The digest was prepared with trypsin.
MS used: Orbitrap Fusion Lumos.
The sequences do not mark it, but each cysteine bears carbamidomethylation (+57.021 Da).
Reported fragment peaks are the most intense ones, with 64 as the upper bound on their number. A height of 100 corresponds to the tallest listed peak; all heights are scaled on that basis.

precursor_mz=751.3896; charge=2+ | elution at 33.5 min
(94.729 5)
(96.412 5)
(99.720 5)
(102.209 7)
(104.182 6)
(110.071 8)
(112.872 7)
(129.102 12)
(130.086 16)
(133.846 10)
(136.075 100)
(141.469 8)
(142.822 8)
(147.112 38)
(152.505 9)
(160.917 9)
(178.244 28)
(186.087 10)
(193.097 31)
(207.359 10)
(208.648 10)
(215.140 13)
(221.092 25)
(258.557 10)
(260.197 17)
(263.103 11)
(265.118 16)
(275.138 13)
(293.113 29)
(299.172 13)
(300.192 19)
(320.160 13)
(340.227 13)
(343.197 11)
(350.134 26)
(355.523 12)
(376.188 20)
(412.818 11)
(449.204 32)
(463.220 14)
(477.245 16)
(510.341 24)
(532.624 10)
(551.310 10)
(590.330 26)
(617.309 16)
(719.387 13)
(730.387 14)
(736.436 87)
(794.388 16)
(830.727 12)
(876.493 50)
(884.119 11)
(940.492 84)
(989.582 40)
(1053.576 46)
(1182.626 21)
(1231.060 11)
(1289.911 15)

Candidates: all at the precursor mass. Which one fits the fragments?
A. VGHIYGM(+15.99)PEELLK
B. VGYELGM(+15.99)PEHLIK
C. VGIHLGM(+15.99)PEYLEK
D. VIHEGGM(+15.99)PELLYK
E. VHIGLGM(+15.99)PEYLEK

Candidate B.

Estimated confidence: confident, 99%
Identified fragments: 147.11: y_1; 260.20: y_2; 510.34: y_4; 736.44: y_6; 940.49: y_8; 1053.58: y_9; 1182.63: y_10; 320.16: b_3; 449.20: b_4; 130.09: y_1-NH3; 876.49: y_8-CH4SO; 989.58: y_9-CH4SO; 129.10: a_2; 719.39: prec-CH4SO++; 193.10: internal-GY-CO; 221.09: internal-GY; 265.12: internal-YE-CO; 293.11: internal-YE; 350.13: internal-GYE; 463.22: internal-GYEL; 477.25: internal-PEHL; 590.33: internal-PEHLI; 110.07: Imm-H; 136.08: Imm-Y